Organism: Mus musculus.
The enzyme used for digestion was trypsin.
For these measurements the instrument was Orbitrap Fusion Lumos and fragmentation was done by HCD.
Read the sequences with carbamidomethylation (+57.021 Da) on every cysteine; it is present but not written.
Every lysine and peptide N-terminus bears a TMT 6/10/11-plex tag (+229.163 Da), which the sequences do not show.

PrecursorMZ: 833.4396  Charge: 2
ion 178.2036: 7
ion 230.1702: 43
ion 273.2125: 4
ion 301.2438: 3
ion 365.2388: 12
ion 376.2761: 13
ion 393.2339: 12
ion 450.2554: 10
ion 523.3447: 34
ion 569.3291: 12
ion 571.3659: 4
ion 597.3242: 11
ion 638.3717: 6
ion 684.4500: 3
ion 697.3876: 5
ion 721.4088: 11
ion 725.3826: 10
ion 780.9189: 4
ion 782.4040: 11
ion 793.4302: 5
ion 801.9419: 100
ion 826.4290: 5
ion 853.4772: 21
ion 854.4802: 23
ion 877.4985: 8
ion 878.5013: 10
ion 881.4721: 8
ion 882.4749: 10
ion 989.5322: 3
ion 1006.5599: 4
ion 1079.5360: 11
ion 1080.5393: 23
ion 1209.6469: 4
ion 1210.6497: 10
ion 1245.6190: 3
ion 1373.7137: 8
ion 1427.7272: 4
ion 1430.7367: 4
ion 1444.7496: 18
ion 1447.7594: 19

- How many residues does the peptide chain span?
  Residues: 10.

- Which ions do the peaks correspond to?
  376.2761 [y1+ +K], 523.3447 [y2+ +F], 638.3717 [y3+ +D], 393.2339 [b1+ +Y], 450.2554 [b2+ +G], 597.3242 [b3+ +F], 725.3826 [b4+ +Q], 782.4040 [b5+ +G], 881.4721 [b6+ +V], 721.4088 [y4-CH4SO+], 877.4985 [y6-CH4SO+], 1209.6469 [y9-CH4SO+], 1079.5360 [b8-CH4SO+], 365.2388 [a1+], 569.3291 [a3+], 697.3876 [a4+], 853.4772 [a6+], 230.1702 [whole tag]

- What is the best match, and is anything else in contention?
  YGFQGVM[Oxidation]DFK
Est. probability: 0.99
Competing matches: none close

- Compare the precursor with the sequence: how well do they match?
  Error +0.5 ppm vs. calculated m/z 833.4392.

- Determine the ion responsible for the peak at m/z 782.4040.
  m/z 782.4040 is due to b5+, that is, the first 5 residues (YGFQG), charge 1+.